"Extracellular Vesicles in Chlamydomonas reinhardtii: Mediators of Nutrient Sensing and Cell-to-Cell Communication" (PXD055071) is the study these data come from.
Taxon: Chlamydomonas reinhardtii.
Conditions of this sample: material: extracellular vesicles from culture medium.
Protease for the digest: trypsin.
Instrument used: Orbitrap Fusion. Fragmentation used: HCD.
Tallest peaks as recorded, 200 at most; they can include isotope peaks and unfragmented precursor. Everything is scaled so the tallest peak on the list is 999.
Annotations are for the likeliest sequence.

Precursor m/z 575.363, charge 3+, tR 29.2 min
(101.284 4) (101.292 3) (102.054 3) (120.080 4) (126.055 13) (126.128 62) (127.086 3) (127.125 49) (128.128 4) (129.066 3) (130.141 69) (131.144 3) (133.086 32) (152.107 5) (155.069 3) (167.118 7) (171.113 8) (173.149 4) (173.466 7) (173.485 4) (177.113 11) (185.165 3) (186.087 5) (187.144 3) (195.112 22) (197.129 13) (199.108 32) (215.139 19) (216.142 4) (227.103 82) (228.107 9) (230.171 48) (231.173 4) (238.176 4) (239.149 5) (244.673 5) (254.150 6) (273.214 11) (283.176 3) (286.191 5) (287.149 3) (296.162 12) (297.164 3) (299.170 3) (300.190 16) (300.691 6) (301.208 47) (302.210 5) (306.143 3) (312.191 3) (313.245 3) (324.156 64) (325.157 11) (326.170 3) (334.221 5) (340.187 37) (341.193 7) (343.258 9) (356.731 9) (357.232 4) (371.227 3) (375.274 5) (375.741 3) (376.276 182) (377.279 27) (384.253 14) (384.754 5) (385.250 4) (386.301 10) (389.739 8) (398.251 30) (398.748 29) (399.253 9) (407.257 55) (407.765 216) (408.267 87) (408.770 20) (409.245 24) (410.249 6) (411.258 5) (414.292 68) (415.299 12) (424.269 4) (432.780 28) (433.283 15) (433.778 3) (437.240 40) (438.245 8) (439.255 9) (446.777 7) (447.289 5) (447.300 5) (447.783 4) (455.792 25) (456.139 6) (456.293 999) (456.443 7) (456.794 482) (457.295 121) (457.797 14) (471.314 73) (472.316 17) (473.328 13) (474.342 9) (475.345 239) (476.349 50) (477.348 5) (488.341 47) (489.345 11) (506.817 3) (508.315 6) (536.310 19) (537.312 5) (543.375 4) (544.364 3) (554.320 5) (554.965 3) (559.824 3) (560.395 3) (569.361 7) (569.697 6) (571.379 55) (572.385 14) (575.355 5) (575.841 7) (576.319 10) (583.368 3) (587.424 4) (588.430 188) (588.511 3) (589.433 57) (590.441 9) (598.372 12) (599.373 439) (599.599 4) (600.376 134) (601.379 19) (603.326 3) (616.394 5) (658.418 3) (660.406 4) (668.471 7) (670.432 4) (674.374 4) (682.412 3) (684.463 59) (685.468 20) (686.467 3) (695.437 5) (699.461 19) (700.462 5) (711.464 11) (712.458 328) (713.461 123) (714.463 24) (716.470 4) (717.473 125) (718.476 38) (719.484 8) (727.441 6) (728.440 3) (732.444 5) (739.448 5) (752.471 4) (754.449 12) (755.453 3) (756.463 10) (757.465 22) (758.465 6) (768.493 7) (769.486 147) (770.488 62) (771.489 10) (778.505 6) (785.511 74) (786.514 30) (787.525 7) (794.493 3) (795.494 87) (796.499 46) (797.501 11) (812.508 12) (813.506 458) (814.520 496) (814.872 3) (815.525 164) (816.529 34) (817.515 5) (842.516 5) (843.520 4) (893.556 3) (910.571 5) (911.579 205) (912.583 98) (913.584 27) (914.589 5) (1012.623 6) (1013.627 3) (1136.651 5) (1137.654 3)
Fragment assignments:
immonium E 102.054
reporter ion 126.128
reporter ion 127.125
reporter ion 128.128
reporter ion 130.141
reporter ion 131.144
PP-CO internal 167.118
LG internal 171.113
GQ internal 186.087
LT-CO internal 187.144
PP internal 195.112
LT-H2O internal 197.129
TP internal 199.108
LT internal 215.139
LT internal isotope 216.142
PE internal 227.103
PE internal isotope 228.107
tag ion 230.171
tag ion isotope 231.173
y2^2+ 238.176
a1 273.214
TPP internal 296.162
TPP internal isotope 297.164
LGQ internal 299.170
b1 301.208
b1 isotope 302.210
PPE-H2O internal 306.143
LTP internal 312.191
PPE internal 324.156
PPE internal isotope 325.157
PEI internal 340.187
PEI internal isotope 341.193
y1 376.276
y1 isotope 377.279
a2 386.301
y5^2+ 407.765
y5^2+ isotope 408.267
y5^2+ 2nd isotope 408.770
LTPP internal 409.245
LTPP internal isotope 410.249
b2 414.292
b2 isotope 415.299
PPEI internal 437.240
PPEI internal isotope 438.245
PEIV internal 439.255
y6-H2O^2+ 447.289
y6^2+ 456.293
y6^2+ isotope 456.794
y6^2+ 2nd isotope 457.295
y6^2+ 3rd isotope 457.797
b3 471.314
b3 isotope 472.316
y2 475.345
y2 isotope 476.349
y2 2nd isotope 477.348
y7^2+ 506.817
PPEIV internal 536.310
PPEIV internal isotope 537.312
precursor-H2O^3+ 569.361
precursor-H2O^3+ isotope 569.697
a4 571.379
a4 isotope 572.385
y3 588.430
y3 isotope 589.433
y3 2nd isotope 590.441
b4 599.373
b4 isotope 600.376
b4 2nd isotope 601.379
a5 684.463
a5 isotope 685.468
a5 2nd isotope 686.467
b5-NH3 695.437
y4-H2O 699.461
y4-H2O isotope 700.462
b5 712.458
b5 isotope 713.461
b5 2nd isotope 714.463
y4 717.473
y4 isotope 718.476
y4 2nd isotope 719.484
a6 785.511
a6 isotope 786.514
b6-H2O 795.494
b6-H2O isotope 796.499
b6-H2O 2nd isotope 797.501
b6 813.506
y5 814.520
y5 isotope 815.525
y5 2nd isotope 816.529
y6 911.579
y6 isotope 912.583
y6 2nd isotope 913.584
y6 3rd isotope 914.589
y7 1012.623
y7 isotope 1013.627
b9 1136.651
b9 isotope 1137.654
Interpretation: [TMT6plex]-ALGQLTPPEIVK[TMT6plex]
Confidence in the match: 0.99
Competing matches: nothing close
Modifications: a TMT 6/10/11-plex tag on the N-terminus and a TMT 6/10/11-plex tag on K12
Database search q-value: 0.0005